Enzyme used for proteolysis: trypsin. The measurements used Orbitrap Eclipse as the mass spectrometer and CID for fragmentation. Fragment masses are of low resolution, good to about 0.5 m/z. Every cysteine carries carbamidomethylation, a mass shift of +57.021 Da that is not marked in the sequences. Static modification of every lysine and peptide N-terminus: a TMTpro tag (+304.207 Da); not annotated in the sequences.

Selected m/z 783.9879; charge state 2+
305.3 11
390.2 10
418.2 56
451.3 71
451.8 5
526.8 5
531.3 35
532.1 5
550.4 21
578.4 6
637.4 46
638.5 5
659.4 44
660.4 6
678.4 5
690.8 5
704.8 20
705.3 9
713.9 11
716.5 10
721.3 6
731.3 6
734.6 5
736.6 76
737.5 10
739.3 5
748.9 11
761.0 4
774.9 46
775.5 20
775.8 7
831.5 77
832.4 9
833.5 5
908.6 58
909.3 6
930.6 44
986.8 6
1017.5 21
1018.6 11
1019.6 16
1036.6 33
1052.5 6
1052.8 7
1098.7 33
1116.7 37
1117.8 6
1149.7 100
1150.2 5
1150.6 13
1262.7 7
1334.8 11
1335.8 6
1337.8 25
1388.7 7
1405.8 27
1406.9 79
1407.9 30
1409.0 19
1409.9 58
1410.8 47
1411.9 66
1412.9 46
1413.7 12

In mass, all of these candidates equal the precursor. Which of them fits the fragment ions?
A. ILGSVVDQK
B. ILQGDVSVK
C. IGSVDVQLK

Final answer: B, ILQGDVSVK. Matched b and y ions: 7 for A, 15 for B and 4 for C.

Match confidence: 99%
Peaks accounted for: 1149.7 = y8+, 831.5 = b5+, 736.6 = y4+, 451.3 = y1+, 908.6 = y6+, 418.2 = b1+, 774.9 = prec-H2O++, 637.4 = y3+, 930.6 = b6+, 659.4 = b3+, 1116.7 = b8+, 531.3 = b2+, 1098.7 = b8-H2O+, 1036.6 = y7+, 1017.5 = b7+, 550.4 = y2+, 1019.6 = y7-NH3+, 737.5 = y4+ iso1, 390.2 = a1+, 716.5 = b4+, 832.4 = b5+ iso1, 660.4 = b3+ iso1, 1117.8 = b8+ iso1, 638.5 = y3+ iso1